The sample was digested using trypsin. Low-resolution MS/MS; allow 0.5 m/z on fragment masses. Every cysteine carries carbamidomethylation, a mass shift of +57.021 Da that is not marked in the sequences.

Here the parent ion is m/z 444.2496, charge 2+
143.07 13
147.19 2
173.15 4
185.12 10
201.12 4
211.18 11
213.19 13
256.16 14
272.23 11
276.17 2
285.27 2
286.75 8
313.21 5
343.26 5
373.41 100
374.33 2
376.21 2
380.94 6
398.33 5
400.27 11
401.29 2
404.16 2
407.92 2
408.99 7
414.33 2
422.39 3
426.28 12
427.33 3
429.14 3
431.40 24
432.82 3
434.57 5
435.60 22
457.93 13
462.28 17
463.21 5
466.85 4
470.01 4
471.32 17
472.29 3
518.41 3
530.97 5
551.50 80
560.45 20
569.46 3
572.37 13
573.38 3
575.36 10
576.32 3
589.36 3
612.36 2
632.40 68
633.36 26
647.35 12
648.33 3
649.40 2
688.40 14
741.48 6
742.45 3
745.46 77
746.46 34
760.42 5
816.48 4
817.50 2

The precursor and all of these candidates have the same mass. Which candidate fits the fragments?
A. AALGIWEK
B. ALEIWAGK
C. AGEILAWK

A
b and y ions that find a matching peak: 15 for A, 6 for B and 5 for C.

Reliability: 99%
Explained peaks: 143.07 -> b2, 147.19 -> y1, 256.16 -> b3, 276.17 -> y2, 313.21 -> b4, 373.41 -> y6++, 398.33 -> a5, 426.28 -> b5, 427.33 -> b5 isotope, 435.60 -> prec-H2O++, 462.28 -> y3, 463.21 -> y3 isotope, 575.36 -> y4, 576.32 -> y4 isotope, 612.36 -> b6, 632.40 -> y5, 633.36 -> y5 isotope, 741.48 -> b7, 742.45 -> b7 isotope, 745.46 -> y6, 746.46 -> y6 isotope, 816.48 -> y7, 817.50 -> y7 isotope